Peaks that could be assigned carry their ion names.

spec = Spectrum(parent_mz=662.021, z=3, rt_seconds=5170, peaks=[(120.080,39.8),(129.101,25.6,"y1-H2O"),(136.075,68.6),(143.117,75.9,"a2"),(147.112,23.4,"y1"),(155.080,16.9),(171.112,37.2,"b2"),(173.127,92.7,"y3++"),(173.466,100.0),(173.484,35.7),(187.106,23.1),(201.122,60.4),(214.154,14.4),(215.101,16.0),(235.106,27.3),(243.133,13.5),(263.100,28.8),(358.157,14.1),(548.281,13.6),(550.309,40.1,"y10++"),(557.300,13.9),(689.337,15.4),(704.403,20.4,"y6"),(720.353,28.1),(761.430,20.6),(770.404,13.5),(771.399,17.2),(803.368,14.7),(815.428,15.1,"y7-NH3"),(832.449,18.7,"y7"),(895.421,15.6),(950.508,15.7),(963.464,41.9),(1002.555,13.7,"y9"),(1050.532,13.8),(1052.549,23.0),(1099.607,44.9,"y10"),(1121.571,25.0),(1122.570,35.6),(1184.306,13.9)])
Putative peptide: AVESIEAANPGLQMLDVVK
Confidence in the match: probable, 90%
Also possible: -
Modifications: none
Matched intensity: 34%
Bond coverage: 7 of 18
Precursor neutral mass: 1983.041 Da
Order taken from the database: A1-V2, E3-N9, G11-L12, M14-D16

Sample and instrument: Organism(s): Labeo rohita. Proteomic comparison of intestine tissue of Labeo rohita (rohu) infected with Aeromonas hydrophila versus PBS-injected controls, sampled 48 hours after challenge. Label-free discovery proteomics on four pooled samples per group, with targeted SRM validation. Sample conditions: material: intestine tissue; treatment: vehicle (PBS injection); time: 48 hours post infection. The digestion used trypsin. Instrument: Orbitrap Fusion (fragmentation by HCD).